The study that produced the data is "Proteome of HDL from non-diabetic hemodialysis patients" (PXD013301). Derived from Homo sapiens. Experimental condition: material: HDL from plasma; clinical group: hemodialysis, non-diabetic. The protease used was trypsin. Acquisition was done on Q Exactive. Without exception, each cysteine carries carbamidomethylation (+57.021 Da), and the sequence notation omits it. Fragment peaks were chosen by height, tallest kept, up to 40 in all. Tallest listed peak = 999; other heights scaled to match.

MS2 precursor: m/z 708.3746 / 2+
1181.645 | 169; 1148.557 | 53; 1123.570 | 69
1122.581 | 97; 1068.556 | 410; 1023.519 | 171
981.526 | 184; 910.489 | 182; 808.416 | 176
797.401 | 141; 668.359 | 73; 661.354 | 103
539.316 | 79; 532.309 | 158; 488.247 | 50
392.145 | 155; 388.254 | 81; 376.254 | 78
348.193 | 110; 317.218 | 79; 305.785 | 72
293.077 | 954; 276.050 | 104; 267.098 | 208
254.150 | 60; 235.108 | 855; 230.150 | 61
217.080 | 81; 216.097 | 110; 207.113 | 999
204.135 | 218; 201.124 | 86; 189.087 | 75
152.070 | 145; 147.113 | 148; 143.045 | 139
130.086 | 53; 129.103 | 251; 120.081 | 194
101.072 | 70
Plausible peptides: {"SFLSALEEYTKK": "99%"}
PTMs: none
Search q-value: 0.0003
Source protein: Apolipoprotein A-I (APOA1, P02647)
Location: 252-263
Peptide ends: one end was not made by the enzyme
Ion assignments: 147.113 = y1; 376.254 = y3; 539.316 = y4; 668.359 = y5; 797.401 = y6; 910.489 = y7; 981.526 = y8; 1068.556 = y9; 1181.645 = y10; 235.108 = b2; 348.193 = b3; 129.103 = y1-H2O; 130.086 = y1-NH3; 488.247 = b5-H2O; 207.113 = a2; 201.124 = int LS; 230.150 = int TK; 120.081 = F immonium